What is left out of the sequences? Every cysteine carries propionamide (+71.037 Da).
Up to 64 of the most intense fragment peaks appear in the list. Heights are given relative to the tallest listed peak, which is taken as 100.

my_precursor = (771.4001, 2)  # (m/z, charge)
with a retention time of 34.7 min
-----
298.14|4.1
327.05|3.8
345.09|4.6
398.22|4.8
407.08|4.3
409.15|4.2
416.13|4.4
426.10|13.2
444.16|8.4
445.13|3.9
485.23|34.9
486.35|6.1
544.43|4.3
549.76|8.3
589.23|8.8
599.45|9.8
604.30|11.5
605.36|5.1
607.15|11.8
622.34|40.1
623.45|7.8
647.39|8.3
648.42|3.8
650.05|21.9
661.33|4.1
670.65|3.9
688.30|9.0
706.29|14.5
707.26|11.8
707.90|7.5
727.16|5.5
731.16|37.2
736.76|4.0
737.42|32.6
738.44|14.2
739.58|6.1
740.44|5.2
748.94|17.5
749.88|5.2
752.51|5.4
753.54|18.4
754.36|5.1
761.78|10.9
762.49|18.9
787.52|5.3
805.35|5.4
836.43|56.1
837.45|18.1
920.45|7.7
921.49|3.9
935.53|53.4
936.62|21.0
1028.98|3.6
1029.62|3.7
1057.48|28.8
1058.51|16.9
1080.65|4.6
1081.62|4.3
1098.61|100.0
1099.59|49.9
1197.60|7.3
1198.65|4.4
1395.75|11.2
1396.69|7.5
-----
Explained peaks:
485.23,y4
622.34,y5
737.42,y6
836.43,y7
935.53,y8
1098.61,y9
549.76,y9^2+
1197.60,y10
599.45,y10^2+
650.05,y11^2+
345.09,b4
444.16,b5
607.15,b6
706.29,b7
805.35,b8
920.45,b9
1057.48,b10
604.30,y5-H2O
1080.65,y9-H2O
327.05,b4-H2O
426.10,b5-H2O
589.23,b6-H2O
688.30,b7-H2O
787.52,b8-H2O
416.13,a5
1395.75,b13 or y12-H2O
762.49,precursor-H2O^2+
486.35,y4 iso1
623.45,y5 iso1
738.44,y6 iso1
837.45,y7 iso1
921.49,b9 iso1
936.62,y8 iso1
1058.51,b10 iso1
1099.59,y9 iso1
1198.65,y10 iso1
Best match: GADTVYVVDHPQLK
Estimated confidence: 99%
Could also be: none
Molecular formula: C69H108N18O22; Theoretical neutral mass: 1540.7886 Da; Precursor mass error: -1.9 ppm; Share of listed intensity explained: 76%; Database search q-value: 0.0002; Stretches of unproven order: G1-D3, P11-K14

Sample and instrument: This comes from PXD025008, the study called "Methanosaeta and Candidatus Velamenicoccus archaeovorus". Recorded for this sample: run type: fraction series; organism: Methanosaeta and Candidatus Velamenicoccus archaeovorus (enrichment culture); material: cells; medium: methanogenic medium with limonene as carbon source; extract: 10 000 S pellet (10kS cells); fraction: gel slice 02. Peptides were produced with trypsin as the protease. Instrument: LTQ Orbitrap Velos; fragmentation: CID. Fragment tolerance: 0.5 m/z.